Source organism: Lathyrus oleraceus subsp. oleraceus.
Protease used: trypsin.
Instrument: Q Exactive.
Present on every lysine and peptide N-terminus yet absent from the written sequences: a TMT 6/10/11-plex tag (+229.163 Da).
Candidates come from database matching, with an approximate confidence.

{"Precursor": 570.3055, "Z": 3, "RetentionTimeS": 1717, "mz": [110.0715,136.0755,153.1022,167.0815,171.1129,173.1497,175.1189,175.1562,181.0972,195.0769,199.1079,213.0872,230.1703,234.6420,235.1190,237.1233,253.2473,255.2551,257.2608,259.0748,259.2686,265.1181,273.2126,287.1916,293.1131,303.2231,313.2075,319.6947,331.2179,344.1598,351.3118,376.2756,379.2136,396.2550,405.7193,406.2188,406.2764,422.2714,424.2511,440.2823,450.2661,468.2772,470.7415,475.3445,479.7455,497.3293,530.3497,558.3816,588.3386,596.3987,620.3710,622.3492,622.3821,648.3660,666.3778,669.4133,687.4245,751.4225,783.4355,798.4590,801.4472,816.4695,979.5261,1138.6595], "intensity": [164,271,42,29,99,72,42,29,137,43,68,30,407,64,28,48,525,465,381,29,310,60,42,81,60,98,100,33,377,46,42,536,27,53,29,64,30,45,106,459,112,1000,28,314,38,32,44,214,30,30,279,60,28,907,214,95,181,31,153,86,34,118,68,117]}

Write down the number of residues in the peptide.
10 amino acid residues.

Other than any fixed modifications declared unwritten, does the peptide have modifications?
Yes (oxidation on M8).

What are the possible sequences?
- THPTYEEM[Oxidation]VK: confident

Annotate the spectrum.
immonium H 110.0715
immonium Y 136.0755
internal PT-CO 171.1129
internal PT-H2O 181.0972
internal PT 199.1079
tag ion 230.1703
b2++ 234.6420
internal HP 235.1190
internal TY-CO 237.1233
internal TY 265.1181
internal YE 293.1131
a1+ 303.2231
b1+ 331.2179
y1+ 376.2756
b5-H2O++ 406.2188
a2+ 440.2823
b2-H2O+ 450.2661
b2+ 468.2772
b6-H2O++ 470.7415
y2+ 475.3445
b6++ 479.7455
y3-CH4SO+ 558.3816
y3+ 622.3821
b4-H2O+ 648.3660
b4+ 666.3778
y4-CH4SO+ 687.4245
y4+ 751.4225
y5-CH4SO+ 816.4695
y6-CH4SO+ 979.5261

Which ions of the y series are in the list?
y1, y2, y3 and y4.